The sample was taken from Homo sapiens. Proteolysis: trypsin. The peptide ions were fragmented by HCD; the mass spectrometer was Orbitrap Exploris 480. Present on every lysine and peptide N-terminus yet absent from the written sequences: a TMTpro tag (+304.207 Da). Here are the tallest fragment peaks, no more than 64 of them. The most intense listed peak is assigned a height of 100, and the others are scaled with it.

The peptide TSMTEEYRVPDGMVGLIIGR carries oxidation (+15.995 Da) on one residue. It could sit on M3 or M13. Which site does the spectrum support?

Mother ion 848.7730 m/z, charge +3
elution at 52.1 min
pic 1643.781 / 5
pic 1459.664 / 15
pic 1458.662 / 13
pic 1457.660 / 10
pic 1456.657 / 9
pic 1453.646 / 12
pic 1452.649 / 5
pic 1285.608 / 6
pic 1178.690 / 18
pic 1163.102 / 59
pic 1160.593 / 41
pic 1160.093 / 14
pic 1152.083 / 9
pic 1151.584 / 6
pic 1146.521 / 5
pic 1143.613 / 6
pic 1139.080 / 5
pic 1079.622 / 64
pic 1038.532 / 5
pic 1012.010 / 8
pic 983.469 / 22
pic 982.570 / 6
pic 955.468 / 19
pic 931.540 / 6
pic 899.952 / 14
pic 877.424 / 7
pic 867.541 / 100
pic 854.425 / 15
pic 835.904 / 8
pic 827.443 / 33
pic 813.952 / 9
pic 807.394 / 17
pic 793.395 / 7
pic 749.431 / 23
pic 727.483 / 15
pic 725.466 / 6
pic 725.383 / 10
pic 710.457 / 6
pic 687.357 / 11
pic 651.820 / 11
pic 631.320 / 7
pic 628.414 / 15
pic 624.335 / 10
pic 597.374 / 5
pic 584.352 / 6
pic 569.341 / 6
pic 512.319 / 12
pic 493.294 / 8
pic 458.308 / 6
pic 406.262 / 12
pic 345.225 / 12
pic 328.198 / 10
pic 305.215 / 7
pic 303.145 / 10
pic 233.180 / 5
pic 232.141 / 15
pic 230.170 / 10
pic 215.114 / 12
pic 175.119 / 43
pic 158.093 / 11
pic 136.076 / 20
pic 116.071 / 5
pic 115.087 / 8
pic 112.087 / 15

Looking at b11²⁺ at 807.394, b5 at 854.425 and b6 at 983.469, the match is with M13, not with M3. M13 is the site: TSMTEEYRVPDGM[Oxidation]VGLIIGR.

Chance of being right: 99%
Annotated peaks:
y1: 175.12
y2: 232.14
y3: 345.23
y4: 458.31
y6: 628.41
y7: 727.48
y9: 931.54
y11: 1143.61
b1: 406.26
b2: 493.29
b3: 624.34
b4: 725.38
b5: 854.43
b6: 983.47
b7: 1146.52
b8²⁺: 651.82
b11²⁺: 807.39
b12²⁺: 835.90
y1-NH3: 158.09
y2-NH3: 215.11
y3-NH3: 328.20
y7-NH3: 710.46
y9-CH4SO: 867.54
y10-CH4SO: 982.57
y11-CH4SO: 1079.62
y12-CH4SO: 1178.69
b8-NH3: 1285.61
a6: 955.47
prec-CH4SO³⁺: 827.44
immonium R-NH3: 112.09
immonium Y: 136.08
tag ion: 305.22